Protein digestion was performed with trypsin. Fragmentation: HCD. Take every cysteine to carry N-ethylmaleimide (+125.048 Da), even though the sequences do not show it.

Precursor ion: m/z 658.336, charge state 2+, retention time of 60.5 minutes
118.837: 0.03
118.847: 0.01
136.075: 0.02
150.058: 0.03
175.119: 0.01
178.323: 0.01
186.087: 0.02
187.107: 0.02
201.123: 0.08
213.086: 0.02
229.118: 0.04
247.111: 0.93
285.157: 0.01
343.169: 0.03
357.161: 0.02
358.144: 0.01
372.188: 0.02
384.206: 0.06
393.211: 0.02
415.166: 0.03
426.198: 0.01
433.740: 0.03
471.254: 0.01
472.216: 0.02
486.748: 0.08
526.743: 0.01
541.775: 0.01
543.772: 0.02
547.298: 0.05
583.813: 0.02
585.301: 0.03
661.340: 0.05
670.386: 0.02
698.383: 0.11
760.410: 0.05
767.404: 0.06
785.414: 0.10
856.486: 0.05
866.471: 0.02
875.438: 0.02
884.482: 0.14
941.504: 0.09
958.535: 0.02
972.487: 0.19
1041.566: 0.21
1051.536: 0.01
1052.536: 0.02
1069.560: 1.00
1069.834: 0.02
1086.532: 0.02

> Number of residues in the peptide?
It contains 12 residues.

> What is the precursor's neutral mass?
1314.657 Da, where the mass equals 2 times (m/z − 1.00728).

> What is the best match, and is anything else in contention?
RADELLSVGQPM
Probability: 99%
Could also be: n/a

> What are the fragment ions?
y1 at 150.06; int GQ at 186.09; int SV at 187.11; int LS at 201.12; y2 at 247.11; int VGQ at 285.16; b3 at 343.17; y3-H2O at 357.16; y3-NH3 at 358.14; int SVGQ at 372.19; b7-H2O^2 at 384.21; b7^2 at 393.21; y4-NH3 at 415.17; b8-H2O^2 at 433.74; b9^2 at 471.25; b4 at 472.22; b11^2 at 583.81; b5 at 585.30; a6 at 670.39; b6 at 698.38; b7-H2O at 767.40; b7 at 785.41; a8 at 856.49; b8-H2O at 866.47; b8 at 884.48; b9 at 941.50; a10 at 1041.57; b10-NH3 at 1052.54; b10 at 1069.56

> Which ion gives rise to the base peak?
It is b10 at m/z 1069.560: the first 10 residues (RADELLSVGQ), charge 1+.

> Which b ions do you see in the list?
b3, b4, b5, b6, b7, b8, b9, b10 and b11.